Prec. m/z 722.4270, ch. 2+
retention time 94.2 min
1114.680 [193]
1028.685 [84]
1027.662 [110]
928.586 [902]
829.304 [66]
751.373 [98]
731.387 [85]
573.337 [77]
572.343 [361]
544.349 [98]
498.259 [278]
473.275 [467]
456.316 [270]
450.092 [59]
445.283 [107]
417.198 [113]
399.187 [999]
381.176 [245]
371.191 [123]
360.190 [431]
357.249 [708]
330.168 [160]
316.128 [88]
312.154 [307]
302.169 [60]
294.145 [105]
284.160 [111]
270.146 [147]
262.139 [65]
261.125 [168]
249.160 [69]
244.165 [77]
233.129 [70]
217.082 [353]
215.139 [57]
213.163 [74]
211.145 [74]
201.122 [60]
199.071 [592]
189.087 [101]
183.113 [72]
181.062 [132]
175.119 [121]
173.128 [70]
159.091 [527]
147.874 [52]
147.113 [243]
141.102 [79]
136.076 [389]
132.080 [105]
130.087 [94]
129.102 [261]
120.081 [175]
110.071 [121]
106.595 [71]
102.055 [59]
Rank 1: [+42.0106]-SSLSVPYVIVPLK, very likely, 85%; else something unlisted, long shot, 15%
Modified residues: acetylation on the N-terminus | Error: +0.7 ppm | Cleavages seen: 7 of 12 | Protein: Complement C3 (C3, P01024) | Species: Homo sapiens | Residues the ladder does not order: S1-S2, P6-I9, P11-L12
Peak annotations: 147.113: y1+; 357.249: y3+; 456.316: y4+; 928.586: y8+; 1027.662: y9+; 1114.680: y10+; 217.082: b2+; 330.168: b3+; 417.198: b4+; 129.102: y1-H2O+; 130.087: y1-NH3+; 199.071: b2-H2O+; 312.154: b3-H2O+; 399.187: b4-H2O+; 498.259: b5-H2O+; 102.055: a1+; 189.087: a2+; 302.169: a3+; 173.128: int. SL-CO; 183.113: int. SL-H2O; 201.122: int. SL; 211.145: int. PL; 233.129: int. PY-CO; 261.125: int. PY; 284.160: int. SVP; 360.190: int. VPY; 473.275: int. PYVI; 572.343: int. PYVIV; 136.076: immonium Y

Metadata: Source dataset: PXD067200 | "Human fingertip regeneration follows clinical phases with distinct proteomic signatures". The analysed material came from Homo sapiens. Sample details: material: wound fluid; clinical group: fingertip amputation wound; treatment: silicone finger cap. Proteins were proteolysed with trypsin. These spectra were measured on Q Exactive HF.